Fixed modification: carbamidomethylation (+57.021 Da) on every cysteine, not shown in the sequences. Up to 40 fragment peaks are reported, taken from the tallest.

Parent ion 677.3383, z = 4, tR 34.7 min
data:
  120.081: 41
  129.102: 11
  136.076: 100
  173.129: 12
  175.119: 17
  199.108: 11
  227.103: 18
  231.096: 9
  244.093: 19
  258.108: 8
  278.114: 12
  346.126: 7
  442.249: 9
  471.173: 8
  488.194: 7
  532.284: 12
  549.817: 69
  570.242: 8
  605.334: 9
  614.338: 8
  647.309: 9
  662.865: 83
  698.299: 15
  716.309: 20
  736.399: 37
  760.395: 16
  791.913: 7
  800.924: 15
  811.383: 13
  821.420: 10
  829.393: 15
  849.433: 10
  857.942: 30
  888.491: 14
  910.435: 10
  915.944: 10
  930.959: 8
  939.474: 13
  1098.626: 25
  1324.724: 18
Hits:
- QETEVELYNEFPEPIKLDKNDR 99%
Elemental formula: C119H184N30O42
Calculated monoisotopic mass: 2705.3184 Da
Precursor mass error: +2.1 ppm
Matched intensity: 92%
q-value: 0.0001
Source protein: Ras-related protein Rab-7a (RAB7A, P51149)
Species: Homo sapiens
Precursor neutral mass: 2705.324 Da
Annotation:
- 120.081: F immonium
- 136.076: Y immonium
- 175.119: y1
- 199.108: internal PE-28
- 227.103: internal PE
- 231.096: internal ET
- 244.093: internal NE
- 258.108: b2
- 278.114: internal YN
- 442.249: y11(3+)
- 471.173: b4-17
- 488.194: b4
- 532.284: y4
- 549.817: y9(2+)
- 570.242: b5-17
- 605.334: y10-18(2+)
- 614.338: y10(2+)
- 647.309: y5
- 662.865: y11(2+)
- 698.299: b6-18
- 716.309: b6
- 736.399: y12(2+)
- 760.395: y6
- 791.913: y13-18(2+)
- 800.924: y13(2+)
- 811.383: b7-18
- 829.393: b7
- 849.433: y14-17(2+)
- 857.942: y14(2+)
- 888.491: y7
- 930.959: y15-17(2+)
- 939.474: y15(2+)
- 1098.626: y9
- 1324.724: y11

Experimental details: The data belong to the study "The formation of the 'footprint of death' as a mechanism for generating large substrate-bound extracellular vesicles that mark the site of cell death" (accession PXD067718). Sample organism: Homo sapiens. Sample details: strain: A431; treatment: BH3-mimetic cocktail (ABT-737 plus S63845); dose: 2.5 µM ABT-737, 0.5 µM S63845. Digest: trypsin. The measurements used Orbitrap Eclipse as the mass spectrometer and HCD for fragmentation.